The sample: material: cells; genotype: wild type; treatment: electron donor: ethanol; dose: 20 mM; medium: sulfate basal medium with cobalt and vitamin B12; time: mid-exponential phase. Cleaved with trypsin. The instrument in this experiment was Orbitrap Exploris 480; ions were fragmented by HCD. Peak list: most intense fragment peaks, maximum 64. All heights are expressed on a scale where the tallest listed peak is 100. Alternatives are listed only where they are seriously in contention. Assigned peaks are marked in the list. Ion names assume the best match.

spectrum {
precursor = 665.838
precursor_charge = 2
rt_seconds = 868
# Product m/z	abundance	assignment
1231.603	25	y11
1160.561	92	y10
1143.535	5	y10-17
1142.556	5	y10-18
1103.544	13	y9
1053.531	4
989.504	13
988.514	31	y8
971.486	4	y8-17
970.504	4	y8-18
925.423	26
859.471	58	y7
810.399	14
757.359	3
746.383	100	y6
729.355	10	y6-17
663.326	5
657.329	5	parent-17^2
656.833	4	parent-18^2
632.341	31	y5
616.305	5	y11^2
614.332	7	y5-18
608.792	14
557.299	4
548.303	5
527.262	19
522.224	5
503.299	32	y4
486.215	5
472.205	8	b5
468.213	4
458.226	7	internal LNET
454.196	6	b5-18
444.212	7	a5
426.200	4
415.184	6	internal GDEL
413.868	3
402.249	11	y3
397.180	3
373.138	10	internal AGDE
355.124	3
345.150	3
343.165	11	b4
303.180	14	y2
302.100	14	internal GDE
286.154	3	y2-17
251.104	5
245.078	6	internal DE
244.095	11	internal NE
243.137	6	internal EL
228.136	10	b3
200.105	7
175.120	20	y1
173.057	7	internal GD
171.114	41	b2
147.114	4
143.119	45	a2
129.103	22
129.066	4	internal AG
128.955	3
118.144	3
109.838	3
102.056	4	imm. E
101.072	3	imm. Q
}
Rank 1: VAGDELNETVQR [high]
Modifications: none
Formula: C54H91N17O22
Intensity explained: 79%
Backbone bonds with an ion: 11 of 11
Protein: Cell shape-determining protein MreB (mreB, A0A4P6HJF6)
Residues: 185-196
Neutral mass: 1329.661 Da
Stretches of unproven order: none